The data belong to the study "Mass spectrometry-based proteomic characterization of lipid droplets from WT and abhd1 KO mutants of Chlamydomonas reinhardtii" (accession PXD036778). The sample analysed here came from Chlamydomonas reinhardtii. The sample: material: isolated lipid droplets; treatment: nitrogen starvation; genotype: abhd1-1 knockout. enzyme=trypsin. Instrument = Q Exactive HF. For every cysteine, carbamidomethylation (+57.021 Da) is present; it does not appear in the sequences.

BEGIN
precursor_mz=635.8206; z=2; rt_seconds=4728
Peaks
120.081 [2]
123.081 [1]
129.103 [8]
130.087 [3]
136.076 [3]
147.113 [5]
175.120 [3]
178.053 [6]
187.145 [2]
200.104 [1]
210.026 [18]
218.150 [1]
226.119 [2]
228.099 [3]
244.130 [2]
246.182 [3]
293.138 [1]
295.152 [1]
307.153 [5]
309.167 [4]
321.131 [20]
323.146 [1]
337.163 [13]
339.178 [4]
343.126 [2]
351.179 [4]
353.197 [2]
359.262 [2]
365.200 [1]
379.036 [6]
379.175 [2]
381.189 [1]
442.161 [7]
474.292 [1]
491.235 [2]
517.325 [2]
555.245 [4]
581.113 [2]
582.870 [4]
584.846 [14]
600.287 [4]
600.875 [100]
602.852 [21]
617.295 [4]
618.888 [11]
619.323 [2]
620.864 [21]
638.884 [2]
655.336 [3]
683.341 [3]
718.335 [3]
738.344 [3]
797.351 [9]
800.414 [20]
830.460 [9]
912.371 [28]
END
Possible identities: {"[Formyl]-GAADKYYDLVK": 0.80}
Annotation:
912.371,b8
800.414,y6
797.351,b7
129.103,y1-H2O
147.113,y1
130.087,y1-NH3
246.182,y2
136.076,immonium Y
228.099,b3
359.262,y3
343.126,b4
474.292,y4
200.104,a3